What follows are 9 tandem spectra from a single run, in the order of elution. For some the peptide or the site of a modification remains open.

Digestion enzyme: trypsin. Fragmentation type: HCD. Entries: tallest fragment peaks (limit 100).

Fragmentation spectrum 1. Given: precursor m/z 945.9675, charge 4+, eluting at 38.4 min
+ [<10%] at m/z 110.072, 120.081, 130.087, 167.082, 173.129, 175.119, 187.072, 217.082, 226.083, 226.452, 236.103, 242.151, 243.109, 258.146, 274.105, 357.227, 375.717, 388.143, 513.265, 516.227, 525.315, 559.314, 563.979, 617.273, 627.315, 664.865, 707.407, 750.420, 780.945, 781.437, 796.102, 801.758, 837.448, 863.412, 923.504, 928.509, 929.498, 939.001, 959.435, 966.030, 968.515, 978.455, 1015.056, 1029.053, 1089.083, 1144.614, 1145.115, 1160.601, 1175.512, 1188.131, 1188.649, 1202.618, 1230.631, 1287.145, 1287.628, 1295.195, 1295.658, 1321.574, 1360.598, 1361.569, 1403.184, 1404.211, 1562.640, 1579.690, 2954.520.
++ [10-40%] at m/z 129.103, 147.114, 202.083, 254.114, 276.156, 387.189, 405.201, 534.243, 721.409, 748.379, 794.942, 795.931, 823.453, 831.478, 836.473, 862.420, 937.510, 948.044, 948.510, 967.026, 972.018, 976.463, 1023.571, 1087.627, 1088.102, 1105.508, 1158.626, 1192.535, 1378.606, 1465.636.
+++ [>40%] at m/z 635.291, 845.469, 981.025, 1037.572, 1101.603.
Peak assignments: 147.11 = y1; 276.16 = y2; 405.20 = y3; 635.29 = y5; 748.38 = y6; 862.42 = y7; 976.46 = y8; 1105.51 = y9; 1192.54 = y10; 1321.57 = y11; 1378.61 = y12; 1465.64 = y13; 1579.69 = y14; 357.23 = b3; 525.32 = b5; 750.42 = b7; 375.72 = b7^2+; 559.31 = b10^2+; 664.87 = b12^2+; 721.41 = b13^2+; 794.94 = b14^2+; 845.47 = b15^2+; 563.98 = b15^3+; 937.51 = b17^2+; 981.03 = b18^2+; 1037.57 = b19^2+; 1101.60 = b20^2+; 1158.63 = b21^2+; 801.76 = b22^3+; 1230.63 = b23^2+; 129.10 = y1-H2O; 130.09 = y1-NH3; 258.15 = y2-H2O; 387.19 = y3-H2O; 617.27 = y5-H2O; 959.44 = y8-NH3; 1175.51 = y10-NH3; 1360.60 = y12-H2O; 1361.57 = y12-NH3; 1562.64 = y14-NH3; 836.47 = b15-H2O^2+; 928.51 = b17-H2O^2+; 972.02 = b18-H2O^2+; 1029.05 = b19-NH3^2+; 173.13 = a2; 187.07 = internal-GE; 202.08 = internal-NS; 217.08 = internal-ES; 242.15 = internal-LQ; 243.11 = internal-QN; 274.11 = internal-SGE; 627.32 = internal-PSSLQN; 120.08 = imm(F)
Best hit: SLRPAPQPNRPNLFTPSSLQNSGESENNLSE[+14.0157]EEK (45%) / another sequence or form (55%)

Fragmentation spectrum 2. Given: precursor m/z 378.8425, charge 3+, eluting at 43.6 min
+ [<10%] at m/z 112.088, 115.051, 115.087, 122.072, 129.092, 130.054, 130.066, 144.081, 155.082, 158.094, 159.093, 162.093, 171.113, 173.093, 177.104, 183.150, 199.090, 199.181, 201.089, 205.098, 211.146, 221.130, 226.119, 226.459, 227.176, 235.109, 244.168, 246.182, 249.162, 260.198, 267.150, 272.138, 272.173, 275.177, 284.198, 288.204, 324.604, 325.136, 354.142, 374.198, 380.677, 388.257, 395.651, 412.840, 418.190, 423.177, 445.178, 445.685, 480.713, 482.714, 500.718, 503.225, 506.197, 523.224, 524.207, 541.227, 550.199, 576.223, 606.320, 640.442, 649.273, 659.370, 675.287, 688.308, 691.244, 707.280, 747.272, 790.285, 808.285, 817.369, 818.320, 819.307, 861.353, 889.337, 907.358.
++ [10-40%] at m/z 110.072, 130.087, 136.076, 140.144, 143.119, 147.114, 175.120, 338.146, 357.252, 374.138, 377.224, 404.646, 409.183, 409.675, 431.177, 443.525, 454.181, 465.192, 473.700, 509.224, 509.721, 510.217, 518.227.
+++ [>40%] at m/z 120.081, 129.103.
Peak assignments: 147.11 = y1; 246.18 = y2; 388.26 = y4; 541.23 = y5; 688.31 = y6; 418.19 = y7^2+; 482.71 = y8^2+; 518.23 = y9^2+; 171.11 = b2; 747.27 = b6; 889.34 = b8; 129.10 = y1-H2O; 130.09 = y1-NH3; 523.22 = y5-H2O; 524.21 = y5-NH3; 817.37 = y7-H2O; 409.18 = y7-H2O^2+; 409.68 = y7-NH3^2+; 473.70 = y8-H2O^2+; 509.22 = y9-H2O^2+; 509.72 = y9-NH3^2+; 143.12 = a2; 861.35 = a8; 120.08 = imm(F)
Best hit: VAEFFDAAVK, carrying a calcium ion in place of two protons (+37.947 Da) at an undetermined site (90%)

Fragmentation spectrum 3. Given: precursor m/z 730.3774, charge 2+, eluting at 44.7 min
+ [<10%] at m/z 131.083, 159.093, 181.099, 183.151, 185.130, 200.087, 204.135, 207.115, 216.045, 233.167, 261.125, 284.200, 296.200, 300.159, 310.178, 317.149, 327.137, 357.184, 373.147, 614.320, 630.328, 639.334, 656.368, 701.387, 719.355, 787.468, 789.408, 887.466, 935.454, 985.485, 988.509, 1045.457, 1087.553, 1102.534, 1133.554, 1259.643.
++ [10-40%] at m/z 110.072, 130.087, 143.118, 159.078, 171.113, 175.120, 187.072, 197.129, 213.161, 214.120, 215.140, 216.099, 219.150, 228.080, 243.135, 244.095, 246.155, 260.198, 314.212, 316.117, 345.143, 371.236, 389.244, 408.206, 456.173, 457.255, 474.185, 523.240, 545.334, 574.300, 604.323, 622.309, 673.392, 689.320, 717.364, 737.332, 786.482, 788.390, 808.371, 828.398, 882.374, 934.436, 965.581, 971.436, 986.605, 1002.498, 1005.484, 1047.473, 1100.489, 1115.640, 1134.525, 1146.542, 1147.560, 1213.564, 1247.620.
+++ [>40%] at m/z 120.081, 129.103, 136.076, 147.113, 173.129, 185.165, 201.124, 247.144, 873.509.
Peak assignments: 147.11 = y1; 310.18 = y2; 717.36 = y5; 1047.47 = y8; 1146.54 = y9; 1259.64 = y10; 630.33 = y10^2+; 201.12 = b2; 314.21 = b3; 129.10 = y1-H2O; 130.09 = y1-NH3; 828.40 = y6-NH3; 296.20 = b3-H2O; 985.49 = b9-H2O; 1133.55 = b10-NH3; 173.13 = a2; 120.08 = imm(F); 136.08 = imm(Y)
Best hit: TVIVSN[+0.9840]QPYFYK (90%) / TVIVSNQ[+0.9840]PYFYK (5%)
These differ only in where the modification sits.
Molecular formula: C70H102N14O20 | Matched intensity: 31%

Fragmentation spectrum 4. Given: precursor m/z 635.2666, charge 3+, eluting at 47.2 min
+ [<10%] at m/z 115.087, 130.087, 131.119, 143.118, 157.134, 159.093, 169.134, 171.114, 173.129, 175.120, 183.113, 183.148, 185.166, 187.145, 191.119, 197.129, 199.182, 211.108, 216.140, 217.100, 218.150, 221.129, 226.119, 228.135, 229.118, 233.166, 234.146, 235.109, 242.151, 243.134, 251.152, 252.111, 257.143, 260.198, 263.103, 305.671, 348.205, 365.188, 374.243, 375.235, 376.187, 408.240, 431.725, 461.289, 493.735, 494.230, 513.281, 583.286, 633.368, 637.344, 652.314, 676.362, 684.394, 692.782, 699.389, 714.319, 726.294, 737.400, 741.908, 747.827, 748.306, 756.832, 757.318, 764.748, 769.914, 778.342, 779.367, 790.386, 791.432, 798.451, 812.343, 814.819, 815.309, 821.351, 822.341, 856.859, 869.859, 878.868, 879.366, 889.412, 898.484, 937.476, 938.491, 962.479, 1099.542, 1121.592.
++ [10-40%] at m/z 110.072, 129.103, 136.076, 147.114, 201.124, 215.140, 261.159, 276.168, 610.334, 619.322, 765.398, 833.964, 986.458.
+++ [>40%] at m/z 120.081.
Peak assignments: 147.11 = y1; 234.15 = y2; 365.19 = y3; 756.83 = y13^2+; 821.35 = y14^2+; 878.87 = y15^2+; 263.10 = b2; 129.10 = y1-H2O; 130.09 = y1-NH3; 986.46 = y8-NH3; 747.83 = y13-H2O^2+; 812.34 = y14-H2O^2+; 869.86 = y15-H2O^2+; 235.11 = a2; 110.07 = imm(H); 120.08 = imm(F); 879.37 = y15^2+ 13C
Best hit: FDEGLTEAQMIEHMSK plus a calcium ion in place of two protons (+37.947 Da), site not determined (40%) / another sequence or form (60%)

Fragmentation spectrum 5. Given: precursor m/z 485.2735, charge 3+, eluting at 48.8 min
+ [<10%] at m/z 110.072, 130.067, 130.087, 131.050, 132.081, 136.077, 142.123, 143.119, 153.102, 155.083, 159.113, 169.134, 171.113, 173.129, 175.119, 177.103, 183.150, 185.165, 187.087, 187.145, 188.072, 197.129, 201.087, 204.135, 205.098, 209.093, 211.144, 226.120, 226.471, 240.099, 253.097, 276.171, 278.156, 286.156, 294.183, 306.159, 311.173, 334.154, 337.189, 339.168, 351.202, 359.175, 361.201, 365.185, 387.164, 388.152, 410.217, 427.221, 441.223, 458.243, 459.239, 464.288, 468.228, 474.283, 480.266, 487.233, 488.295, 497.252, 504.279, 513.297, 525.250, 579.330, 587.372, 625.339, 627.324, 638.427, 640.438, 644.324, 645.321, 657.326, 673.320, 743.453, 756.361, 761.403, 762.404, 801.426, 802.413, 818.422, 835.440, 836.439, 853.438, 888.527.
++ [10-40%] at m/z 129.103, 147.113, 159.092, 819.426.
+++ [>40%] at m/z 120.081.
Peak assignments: 147.11 = y1; 278.16 = y2; 488.30 = y4; 888.53 = y8; 513.30 = y9^2+; 853.44 = b8; 427.22 = b8^2+; 129.10 = y1-H2O; 130.09 = y1-NH3; 504.28 = y9-H2O^2+; 197.13 = b2-H2O; 835.44 = b8-H2O; 187.15 = a2; 110.07 = imm(H); 836.44 = b8-H2O 13C
Best hit: LTVDHSLSIPLMK (75%) / another sequence or form (25%)

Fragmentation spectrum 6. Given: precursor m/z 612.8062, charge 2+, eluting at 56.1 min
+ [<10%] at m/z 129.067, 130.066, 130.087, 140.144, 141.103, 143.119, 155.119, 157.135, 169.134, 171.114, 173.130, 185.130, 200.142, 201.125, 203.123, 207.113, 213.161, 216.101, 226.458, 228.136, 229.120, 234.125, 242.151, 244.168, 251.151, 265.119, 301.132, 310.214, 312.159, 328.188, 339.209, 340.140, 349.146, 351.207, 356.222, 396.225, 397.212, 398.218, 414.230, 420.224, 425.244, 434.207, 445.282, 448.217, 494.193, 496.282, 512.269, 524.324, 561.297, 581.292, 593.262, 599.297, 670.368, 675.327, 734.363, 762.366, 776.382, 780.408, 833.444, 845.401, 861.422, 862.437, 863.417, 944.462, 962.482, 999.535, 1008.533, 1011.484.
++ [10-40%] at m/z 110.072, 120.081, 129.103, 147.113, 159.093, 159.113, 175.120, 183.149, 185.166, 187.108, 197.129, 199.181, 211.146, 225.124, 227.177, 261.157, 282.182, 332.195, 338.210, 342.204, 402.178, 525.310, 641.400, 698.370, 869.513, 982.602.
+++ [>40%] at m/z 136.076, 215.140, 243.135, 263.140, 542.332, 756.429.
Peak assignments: 263.14 = y2; 187.11 = b2; 448.22 = b4; 561.30 = b5; 698.37 = b6; 861.42 = b7; 962.48 = b8; 944.46 = b8-H2O; 159.11 = a2; 420.22 = a4; 670.37 = a6; 398.22 = internal-FLH; 402.18 = internal-HYT; 110.07 = imm(H); 120.08 = imm(F); 136.08 = imm(Y)
Best hit: VSNFLHYTPF (50%) / another sequence or form (50%)

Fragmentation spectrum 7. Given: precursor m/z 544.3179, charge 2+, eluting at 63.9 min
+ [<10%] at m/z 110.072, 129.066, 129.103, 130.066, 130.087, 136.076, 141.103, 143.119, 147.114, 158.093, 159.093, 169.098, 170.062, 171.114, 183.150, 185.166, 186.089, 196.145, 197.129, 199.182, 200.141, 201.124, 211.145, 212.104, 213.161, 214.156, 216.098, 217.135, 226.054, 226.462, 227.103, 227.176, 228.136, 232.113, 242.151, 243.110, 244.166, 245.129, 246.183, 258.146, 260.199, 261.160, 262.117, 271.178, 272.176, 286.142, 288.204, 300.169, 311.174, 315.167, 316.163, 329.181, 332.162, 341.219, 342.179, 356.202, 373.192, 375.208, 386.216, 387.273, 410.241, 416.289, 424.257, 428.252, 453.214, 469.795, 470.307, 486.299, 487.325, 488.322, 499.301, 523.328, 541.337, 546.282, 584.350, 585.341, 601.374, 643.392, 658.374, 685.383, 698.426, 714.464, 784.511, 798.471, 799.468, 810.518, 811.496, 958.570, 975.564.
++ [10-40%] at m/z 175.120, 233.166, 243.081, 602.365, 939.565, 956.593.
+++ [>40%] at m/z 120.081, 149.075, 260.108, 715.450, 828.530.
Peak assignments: 175.12 = y1; 288.20 = y2; 387.27 = y3; 488.32 = y4; 602.37 = y5; 715.45 = y6; 828.53 = y7; 956.59 = y8; 260.11 = b2; 373.19 = b3; 158.09 = y1-NH3; 271.18 = y2-NH3; 470.31 = y4-H2O; 584.35 = y5-H2O; 585.34 = y5-NH3; 698.43 = y6-NH3; 810.52 = y7-H2O; 939.57 = y8-NH3; 469.80 = y8-H2O^2+; 243.08 = b2-NH3; 232.11 = a2; 185.17 = internal-VI-CO; 199.18 = internal-IL-CO; 200.14 = internal-LN-CO; 201.12 = internal-TV; 213.16 = internal-VI; 214.16 = internal-QI-CO; 216.10 = internal-NT; 227.18 = internal-IL; 228.14 = internal-LN; 242.15 = internal-QI; 311.17 = internal-LNT-H2O; 315.17 = internal-NTV; 329.18 = internal-LNT; 341.22 = internal-ILN; 428.25 = internal-LNTV
Best hit: MQILNTVIR (99%)
Molecular formula: C47H86N14O13S | Matched intensity: 59%

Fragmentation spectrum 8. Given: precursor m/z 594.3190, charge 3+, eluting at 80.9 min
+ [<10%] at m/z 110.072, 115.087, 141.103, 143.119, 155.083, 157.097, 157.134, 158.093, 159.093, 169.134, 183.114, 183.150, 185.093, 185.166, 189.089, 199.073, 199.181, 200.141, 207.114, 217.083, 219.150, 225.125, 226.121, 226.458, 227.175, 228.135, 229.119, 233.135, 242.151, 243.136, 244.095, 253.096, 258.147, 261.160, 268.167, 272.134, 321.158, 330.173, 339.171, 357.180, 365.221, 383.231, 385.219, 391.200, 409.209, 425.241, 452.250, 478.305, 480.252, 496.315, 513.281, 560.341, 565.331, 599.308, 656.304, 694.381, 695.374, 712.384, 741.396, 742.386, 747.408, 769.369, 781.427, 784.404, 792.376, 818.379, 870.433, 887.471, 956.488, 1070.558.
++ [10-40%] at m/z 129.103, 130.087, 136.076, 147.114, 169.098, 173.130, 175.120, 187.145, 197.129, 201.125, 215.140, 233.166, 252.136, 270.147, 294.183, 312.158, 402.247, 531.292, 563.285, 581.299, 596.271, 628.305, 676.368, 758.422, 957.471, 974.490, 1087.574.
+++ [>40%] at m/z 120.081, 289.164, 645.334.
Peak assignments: 175.12 = y1; 289.16 = y3; 402.25 = y4; 531.29 = y5; 645.33 = y6; 758.42 = y7; 887.47 = y8; 974.49 = y9; 1087.57 = y10; 243.14 = b2; 330.17 = b3; 581.30 = b6; 694.38 = b7; 158.09 = y1-NH3; 272.13 = y3-NH3; 385.22 = y4-NH3; 513.28 = y5-H2O; 628.31 = y6-NH3; 741.40 = y7-NH3; 870.43 = y8-NH3; 956.49 = y9-H2O; 957.47 = y9-NH3; 1070.56 = y10-NH3; 225.13 = b2-H2O; 312.16 = b3-H2O; 409.21 = b4-H2O; 480.25 = b5-H2O; 563.29 = b6-H2O; 676.37 = b7-H2O; 215.14 = a2; 228.14 = internal-IGG; 252.14 = internal-PAT[-18.0106]; 268.17 = internal-AT[-18.0106]L; 339.17 = internal-SPAT[-18.0106]; 357.18 = internal-ELN; 365.22 = internal-PAT[-18.0106]L; 478.31 = internal-PAT[-18.0106]LL
Best hit: ELSPAT[-18.0106]LLSELNEIGGR (45%) / ELS[-18.0106]PATLLSELNEIGGR (30%) / E[-18.0106]LSPATLLSELNEIGGR (10%) / another sequence or form (15%)
These differ only in where the modification sits.

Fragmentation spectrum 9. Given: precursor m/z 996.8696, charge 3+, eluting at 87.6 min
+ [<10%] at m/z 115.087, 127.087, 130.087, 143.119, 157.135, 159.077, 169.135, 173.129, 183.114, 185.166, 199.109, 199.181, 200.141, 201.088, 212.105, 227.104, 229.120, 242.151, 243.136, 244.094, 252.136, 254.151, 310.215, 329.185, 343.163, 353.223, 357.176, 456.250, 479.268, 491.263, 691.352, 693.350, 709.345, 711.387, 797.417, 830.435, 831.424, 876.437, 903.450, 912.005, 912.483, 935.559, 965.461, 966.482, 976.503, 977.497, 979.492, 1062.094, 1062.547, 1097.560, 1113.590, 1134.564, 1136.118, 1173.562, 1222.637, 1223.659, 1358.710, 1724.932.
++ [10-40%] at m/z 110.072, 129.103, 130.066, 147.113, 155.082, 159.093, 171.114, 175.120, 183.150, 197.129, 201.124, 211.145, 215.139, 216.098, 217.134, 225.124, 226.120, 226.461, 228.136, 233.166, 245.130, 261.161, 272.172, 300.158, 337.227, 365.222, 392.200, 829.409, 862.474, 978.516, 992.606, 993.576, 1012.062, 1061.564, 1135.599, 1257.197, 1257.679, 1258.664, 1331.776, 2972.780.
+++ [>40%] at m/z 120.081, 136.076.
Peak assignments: 175.12 = y1; 1331.78 = y12; 862.47 = y16^2+; 912.01 = y17^2+; 1012.06 = y19^2+; 1061.56 = y20^2+; 1257.20 = y23^2+; 261.16 = b2; 233.17 = a2; 300.16 = internal-VAE; 329.19 = internal-LSQ; 343.16 = internal-TGSP; 392.20 = internal-PFF; 691.35 = internal-PFFVAE; 120.08 = imm(F); 136.08 = imm(Y)
Best hit: FLSQPFFVAEVFTGSPGKYVALAE[+14.0157]TIR (25%) / FLSQPFFVAEVFTGSPGK[+14.0157]YVALAETIR (10%) / another sequence or form (65%)
These differ only in where the modification sits.